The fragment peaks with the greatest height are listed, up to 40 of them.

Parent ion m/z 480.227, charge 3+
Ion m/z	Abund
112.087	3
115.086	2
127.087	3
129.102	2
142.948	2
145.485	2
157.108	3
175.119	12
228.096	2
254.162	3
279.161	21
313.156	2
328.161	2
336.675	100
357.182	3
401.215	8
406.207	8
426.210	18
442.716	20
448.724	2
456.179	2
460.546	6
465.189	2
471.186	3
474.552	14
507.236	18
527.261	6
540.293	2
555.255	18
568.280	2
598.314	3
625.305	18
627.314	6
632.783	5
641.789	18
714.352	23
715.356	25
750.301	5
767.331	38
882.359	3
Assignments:
- immonium R-NH3, 112.087
- y1-H2O, 157.108
- y1, 175.119
- b2, 254.162
- y4²⁺, 279.161
- y5-NH3²⁺, 328.161
- y5²⁺, 336.675
- y3, 401.215
- b4, 426.210
- y7²⁺, 442.716
- precursor-NH3³⁺, 474.552
- y8²⁺, 507.236
- a5, 527.261
- y4-NH3, 540.293
- b5, 555.255
- b11²⁺, 632.783
- y11²⁺, 641.789
- b7-NH3, 750.301
- b7, 767.331
- b8, 882.359
Proposed peptide: RPGDEPDDRPER
Confidence: 0.99
Molecular formula: C57H91N21O23
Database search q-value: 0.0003
Species: Mus musculus
Residues the ladder does not order: G3-D4, P6-D7, P10-E11

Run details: The sample was prepared from Mus musculus. Recorded for this sample: material: brain. The digest was prepared with trypsin. Acquisition instrument: Q Exactive.